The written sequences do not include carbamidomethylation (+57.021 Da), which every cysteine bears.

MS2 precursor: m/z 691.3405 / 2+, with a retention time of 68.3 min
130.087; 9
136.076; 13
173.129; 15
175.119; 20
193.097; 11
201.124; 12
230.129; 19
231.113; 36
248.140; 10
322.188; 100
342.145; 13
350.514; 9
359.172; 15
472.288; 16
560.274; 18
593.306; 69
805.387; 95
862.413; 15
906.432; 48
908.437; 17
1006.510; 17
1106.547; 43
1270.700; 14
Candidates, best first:
  QFTVTPDGVDFR | 0.99
Chemical formula: C62H92N16O20
Error: -0.7 ppm
Matched intensity: 70%
Species: Mus musculus
Neutral mass: 1380.666 Da
Cleavage: one end was not made by the enzyme
Residues whose order the peaks leave open: Q1-F2, T3-V4, P6-D7, G8-D10
Fragment matches: 173.129 [internal TV-CO], 175.119 [y1], 201.124 [internal TV], 248.140 [a2], 322.188 [y2], 359.172 [b3-H2O], 560.274 [b5-NH3], 593.306 [y5], 805.387 [y7], 906.432 [y8], 1106.547 [y10]

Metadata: Organism(s): Mus musculus. Sample conditions: material: soleus muscle fiber sarcoplasm, laser-microdissected; extract: tryptic digest. Protease used: trypsin. Data acquired on Q Exactive.